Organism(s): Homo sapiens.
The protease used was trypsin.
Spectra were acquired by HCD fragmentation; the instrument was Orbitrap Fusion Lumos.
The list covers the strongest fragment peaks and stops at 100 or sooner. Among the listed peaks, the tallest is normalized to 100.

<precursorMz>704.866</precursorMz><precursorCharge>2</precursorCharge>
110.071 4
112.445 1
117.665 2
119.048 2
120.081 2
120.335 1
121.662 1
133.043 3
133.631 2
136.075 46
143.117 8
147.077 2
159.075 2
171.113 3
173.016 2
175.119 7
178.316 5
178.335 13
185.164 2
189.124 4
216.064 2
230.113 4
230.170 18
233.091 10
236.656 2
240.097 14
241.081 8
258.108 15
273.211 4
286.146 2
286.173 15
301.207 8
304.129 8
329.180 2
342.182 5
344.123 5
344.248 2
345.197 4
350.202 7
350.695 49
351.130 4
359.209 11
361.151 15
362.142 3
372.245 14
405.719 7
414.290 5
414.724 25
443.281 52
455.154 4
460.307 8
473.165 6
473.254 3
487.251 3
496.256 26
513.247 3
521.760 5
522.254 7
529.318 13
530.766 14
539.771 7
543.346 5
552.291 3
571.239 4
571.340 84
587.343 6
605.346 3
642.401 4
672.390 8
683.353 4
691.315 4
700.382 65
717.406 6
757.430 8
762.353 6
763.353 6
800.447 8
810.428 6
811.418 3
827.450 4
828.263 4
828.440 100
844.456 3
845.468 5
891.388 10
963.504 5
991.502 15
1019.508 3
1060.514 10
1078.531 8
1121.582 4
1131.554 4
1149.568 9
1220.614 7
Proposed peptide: (tmt)-AAAQEQYSAAVA - 99%
PTMs: a TMT 6/10/11-plex tag on the N-terminus
Cleavages seen: 10 of 11
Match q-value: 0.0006
Neutral mass: 1407.717 Da
Specificity: one end was not made by the enzyme
Stretches of unproven order: V11-A12
Assignments: 136.075 is immonium Y, 159.075 is internal-SA, 171.113 is y2-H2O, 189.124 is y2, 230.113 is internal-SAA, 230.170 is intact tag, 240.097 is internal-QE-H2O, 258.108 is internal-QE, 273.211 is a1, 301.207 is b1, 329.180 is internal-SAAV, 344.248 is a2, 372.245 is b2, 443.281 is b3, 543.346 is a4, 571.340 is b4, 672.390 is a5, 683.353 is b5-NH3, 700.382 is b5, 800.447 is a6, 810.428 is b6-H2O, 811.418 is b6-NH3, 828.440 is b6, 963.504 is a7, 991.502 is b7, 1060.514 is b8-H2O, 1078.531 is b8, 1121.582 is a9, 1131.554 is b9-H2O, 1149.568 is b9, 1220.614 is b10